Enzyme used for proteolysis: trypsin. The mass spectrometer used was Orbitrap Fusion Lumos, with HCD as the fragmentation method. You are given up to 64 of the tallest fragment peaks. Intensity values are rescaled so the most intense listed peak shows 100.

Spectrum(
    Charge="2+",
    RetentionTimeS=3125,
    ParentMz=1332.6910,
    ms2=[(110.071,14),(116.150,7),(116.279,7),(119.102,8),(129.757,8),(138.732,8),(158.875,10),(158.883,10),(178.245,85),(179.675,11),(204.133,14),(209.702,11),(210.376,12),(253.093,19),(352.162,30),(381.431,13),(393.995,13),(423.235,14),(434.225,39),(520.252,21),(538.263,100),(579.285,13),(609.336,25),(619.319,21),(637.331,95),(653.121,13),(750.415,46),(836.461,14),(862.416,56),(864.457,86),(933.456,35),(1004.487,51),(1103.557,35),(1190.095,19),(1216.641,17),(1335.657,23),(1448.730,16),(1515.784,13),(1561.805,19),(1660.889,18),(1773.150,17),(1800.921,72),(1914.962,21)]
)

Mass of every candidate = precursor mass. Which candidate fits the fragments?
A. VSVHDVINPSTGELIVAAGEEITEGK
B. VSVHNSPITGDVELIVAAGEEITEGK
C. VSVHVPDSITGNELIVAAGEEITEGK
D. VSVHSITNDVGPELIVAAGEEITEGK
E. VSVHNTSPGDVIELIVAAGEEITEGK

A, sequence VSVHDVINPSTGELIVAAGEEITEGK. Series b and y, matched ions: 20 for A, 13 for B, 13 for C, 13 for D and 13 for E.

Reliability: 99%
Fragment assignments:
110.071 → H immonium
204.133 → y2
253.093 → internal HD
352.162 → internal VHD
423.235 → b4
434.225 → y4
520.252 → b5-H2O
538.263 → b5
609.336 → a6
619.319 → b6-H2O
637.331 → b6
750.415 → b7
836.461 → a8
862.416 → y8
864.457 → b8
933.456 → y9
1004.487 → y10
1103.557 → y11
1190.095 → y23(2+)
1216.641 → y12
1335.657 → b13
1448.730 → b14
1515.784 → y15
1561.805 → b15
1660.889 → b16
1800.921 → y18
1914.962 → y19